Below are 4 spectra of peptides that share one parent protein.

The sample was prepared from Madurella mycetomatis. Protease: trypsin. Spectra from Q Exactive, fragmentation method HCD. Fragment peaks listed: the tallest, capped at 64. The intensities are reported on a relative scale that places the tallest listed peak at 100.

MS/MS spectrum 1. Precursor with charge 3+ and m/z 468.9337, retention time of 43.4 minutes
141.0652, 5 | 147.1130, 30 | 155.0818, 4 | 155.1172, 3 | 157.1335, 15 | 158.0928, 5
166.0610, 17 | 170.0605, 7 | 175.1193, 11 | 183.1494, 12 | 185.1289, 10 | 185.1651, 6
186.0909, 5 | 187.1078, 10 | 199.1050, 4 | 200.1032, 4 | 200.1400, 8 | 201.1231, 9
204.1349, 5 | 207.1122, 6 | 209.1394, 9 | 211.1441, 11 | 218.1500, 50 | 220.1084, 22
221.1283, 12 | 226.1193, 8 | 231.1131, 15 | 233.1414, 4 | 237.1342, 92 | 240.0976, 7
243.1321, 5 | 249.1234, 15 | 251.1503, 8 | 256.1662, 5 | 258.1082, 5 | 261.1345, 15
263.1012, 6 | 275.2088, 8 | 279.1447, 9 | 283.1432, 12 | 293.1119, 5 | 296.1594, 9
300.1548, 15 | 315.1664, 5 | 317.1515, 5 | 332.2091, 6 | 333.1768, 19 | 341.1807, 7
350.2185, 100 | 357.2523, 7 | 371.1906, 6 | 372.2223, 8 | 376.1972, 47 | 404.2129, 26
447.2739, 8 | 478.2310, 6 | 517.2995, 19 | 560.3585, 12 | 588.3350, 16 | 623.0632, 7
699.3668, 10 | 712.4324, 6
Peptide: VHIPLEQALADAK (firm, 99%)
Peaks accounted for:
- 147.1130: y1
- 157.1335: int. AL-CO
- 183.1494: int. IP-CO
- 185.1289: int. AL
- 200.1032: int. QA
- 200.1400: y2-H2O
- 201.1231: y2-NH3
- 209.1394: a2
- 211.1441: int. IP
- 218.1500: y2
- 237.1342: b2
- 240.0976: int. EQ-H2O
- 243.1321: int. LE
- 251.1503: int. HI
- 256.1662: int. ALA
- 258.1082: int. EQ
- 300.1548: int. LAD
- 315.1664: y3-H2O
- 332.2091: b3-H2O
- 333.1768: y3
- 350.2185: b3
- 371.1906: int. LEQ
- 404.2129: y4
- 447.2739: b4
- 517.2995: y5
- 560.3585: b5
- 588.3350: y6
- 699.3668: y7-NH3

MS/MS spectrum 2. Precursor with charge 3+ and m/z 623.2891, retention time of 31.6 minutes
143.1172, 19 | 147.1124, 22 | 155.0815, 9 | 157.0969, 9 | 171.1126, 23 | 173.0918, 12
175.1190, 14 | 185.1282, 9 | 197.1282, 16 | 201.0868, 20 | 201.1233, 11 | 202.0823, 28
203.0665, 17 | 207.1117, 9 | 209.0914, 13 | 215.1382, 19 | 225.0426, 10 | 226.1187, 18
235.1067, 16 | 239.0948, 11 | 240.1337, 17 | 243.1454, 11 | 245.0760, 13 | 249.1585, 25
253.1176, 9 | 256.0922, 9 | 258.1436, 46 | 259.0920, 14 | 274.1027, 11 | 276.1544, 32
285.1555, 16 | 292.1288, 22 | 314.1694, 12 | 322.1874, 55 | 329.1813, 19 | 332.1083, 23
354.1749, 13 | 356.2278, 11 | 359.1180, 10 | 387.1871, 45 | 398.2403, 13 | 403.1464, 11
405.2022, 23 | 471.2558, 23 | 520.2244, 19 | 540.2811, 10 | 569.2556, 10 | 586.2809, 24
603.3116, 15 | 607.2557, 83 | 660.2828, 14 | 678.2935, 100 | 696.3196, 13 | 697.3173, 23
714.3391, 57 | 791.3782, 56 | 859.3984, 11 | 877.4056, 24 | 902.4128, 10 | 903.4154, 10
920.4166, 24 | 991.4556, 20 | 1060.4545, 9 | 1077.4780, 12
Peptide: NKLDDQYAELASDEEK (firm, 99%)
Peaks accounted for:
- 147.1124: y1
- 173.0918: int. AE-CO
- 185.1282: int. LA
- 201.0868: int. AE
- 203.0665: int. SD
- 207.1117: int. YA-CO
- 226.1187: b2-NH3
- 235.1067: int. YA
- 243.1454: b2
- 245.0760: int. DE
- 256.0922: int. ASD-H2O
- 258.1436: y2-H2O
- 259.0920: int. EE
- 274.1027: int. ASD
- 276.1544: y2
- 292.1288: int. QY
- 314.1694: int. AEL
- 332.1083: int. SDE
- 356.2278: b3
- 359.1180: int. DDQ
- 387.1871: y3-H2O
- 403.1464: int. ASDE
- 405.2022: y3
- 471.2558: b4
- 520.2244: y4
- 569.2556: b5-NH3
- 586.2809: b5
- 607.2557: y5
- 660.2828: y6-H2O
- 678.2935: y6
- 697.3173: b6-NH3
- 714.3391: b6
- 791.3782: y7
- 859.3984: b7-H2O
- 877.4056: b7
- 902.4128: y8-H2O
- 903.4154: y8-H2O isotope
- 920.4166: y8
- 991.4556: y9
- 1060.4545: b9-NH3
- 1077.4780: b9

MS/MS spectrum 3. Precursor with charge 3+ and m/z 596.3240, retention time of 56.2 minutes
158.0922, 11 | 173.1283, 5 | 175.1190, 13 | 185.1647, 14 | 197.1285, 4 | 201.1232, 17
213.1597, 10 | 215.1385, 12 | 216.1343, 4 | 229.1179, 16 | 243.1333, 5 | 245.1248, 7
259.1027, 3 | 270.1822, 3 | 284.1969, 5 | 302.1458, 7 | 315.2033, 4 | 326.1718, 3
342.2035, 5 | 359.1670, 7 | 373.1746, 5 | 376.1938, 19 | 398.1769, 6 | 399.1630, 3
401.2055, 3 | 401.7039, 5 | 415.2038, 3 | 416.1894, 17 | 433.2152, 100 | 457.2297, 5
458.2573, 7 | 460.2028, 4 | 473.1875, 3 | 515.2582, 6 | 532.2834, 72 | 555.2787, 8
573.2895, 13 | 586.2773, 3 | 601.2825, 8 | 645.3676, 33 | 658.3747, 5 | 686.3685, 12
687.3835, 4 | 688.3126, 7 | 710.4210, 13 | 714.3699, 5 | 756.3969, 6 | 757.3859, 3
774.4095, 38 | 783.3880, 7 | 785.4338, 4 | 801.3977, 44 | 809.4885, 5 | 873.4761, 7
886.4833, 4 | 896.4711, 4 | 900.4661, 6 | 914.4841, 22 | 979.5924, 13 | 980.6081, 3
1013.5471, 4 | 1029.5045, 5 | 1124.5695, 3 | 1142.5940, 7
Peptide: LSKEDIDIVEIVGGGSR (firm, 99%)
Peaks accounted for:
- 158.0922: y1-NH3
- 173.1283: a2
- 175.1190: y1
- 185.1647: int. IV-CO
- 201.1232: b2
- 213.1597: int. IV
- 215.1385: int. EI-CO
- 216.1343: int. SK
- 229.1179: int. DI
- 243.1333: int. EI
- 245.1248: y2-NH3
- 259.1027: int. GGGS
- 270.1822: int. IVG
- 302.1458: y3-NH3
- 342.2035: int. IDI
- 359.1670: y4-NH3
- 373.1746: int. KED
- 376.1938: y4
- 401.2055: b7^2+
- 415.2038: y5-H2O
- 416.1894: y5-NH3
- 433.2152: y5
- 457.2297: int. DIDI
- 458.2573: b4
- 460.2028: int. SKED
- 473.1875: int. EDID
- 515.2582: y6-NH3
- 532.2834: y6
- 555.2787: b5-H2O
- 573.2895: b5
- 645.3676: y7
- 658.3747: a6
- 686.3685: b6
- 756.3969: y8-H2O
- 757.3859: y8-NH3
- 774.4095: y8
- 783.3880: b7-H2O
- 801.3977: b7
- 873.4761: y9
- 886.4833: a8
- 896.4711: b8-H2O
- 914.4841: b8
- 1013.5471: b9
- 1142.5940: b10

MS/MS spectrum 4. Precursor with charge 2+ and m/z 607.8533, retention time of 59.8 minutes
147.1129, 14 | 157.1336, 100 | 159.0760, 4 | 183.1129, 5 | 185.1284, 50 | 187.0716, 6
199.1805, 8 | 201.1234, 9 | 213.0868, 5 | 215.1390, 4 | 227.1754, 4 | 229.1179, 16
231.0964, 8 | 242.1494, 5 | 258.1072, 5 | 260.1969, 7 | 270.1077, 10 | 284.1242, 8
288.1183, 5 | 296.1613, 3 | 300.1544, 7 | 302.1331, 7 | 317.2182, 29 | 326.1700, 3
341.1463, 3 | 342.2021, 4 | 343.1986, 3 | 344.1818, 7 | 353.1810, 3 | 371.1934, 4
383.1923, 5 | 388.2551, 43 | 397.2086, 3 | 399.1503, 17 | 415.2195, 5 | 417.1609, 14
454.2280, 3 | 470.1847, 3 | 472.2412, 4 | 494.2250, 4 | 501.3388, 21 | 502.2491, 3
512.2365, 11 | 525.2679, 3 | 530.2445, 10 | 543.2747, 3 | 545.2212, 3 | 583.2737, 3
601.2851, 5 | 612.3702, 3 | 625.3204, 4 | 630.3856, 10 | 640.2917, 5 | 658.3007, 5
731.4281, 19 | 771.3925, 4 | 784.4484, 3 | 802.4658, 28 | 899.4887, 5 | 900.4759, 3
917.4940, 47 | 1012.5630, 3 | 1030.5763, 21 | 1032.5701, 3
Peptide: ALLDATEIAGLK (firm, 99%)
Peaks accounted for:
- 147.1129: y1
- 157.1336: a2
- 159.0760: int. DA-CO
- 185.1284: b2
- 187.0716: int. DA
- 199.1805: int. LL-CO
- 201.1234: int. LD-CO
- 213.0868: int. TE-H2O
- 227.1754: int. LL
- 229.1179: int. LD
- 231.0964: int. TE
- 242.1494: int. IAG
- 260.1969: y2
- 270.1077: int. DAT-H2O
- 284.1242: int. ATE-H2O
- 288.1183: int. DAT
- 300.1544: int. LDA
- 302.1331: int. ATE
- 317.2182: y3
- 326.1700: int. TEI-H2O
- 342.2021: int. LLD
- 344.1818: int. TEI
- 371.1934: int. EIAG
- 388.2551: y4
- 415.2195: int. ATEI
- 417.1609: int. DATE
- 501.3388: y5
- 612.3702: y6-H2O
- 630.3856: y6
- 731.4281: y7
- 784.4484: y8-H2O
- 802.4658: y8
- 899.4887: y9-H2O
- 917.4940: y9
- 1012.5630: y10-H2O
- 1030.5763: y10

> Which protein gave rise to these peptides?
Heat shock protein hsp88 (MMYC01_200975, A0A175WGF5).

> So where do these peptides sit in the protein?
ALLDATEIAGLK (154-165), VHIPLEQALADAK (315-327), LSKEDIDIVEIVGGGSR (328-344), NKLDDQYAELASDEEK (662-677).

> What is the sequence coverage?
7%, that is 58 of 785 residues.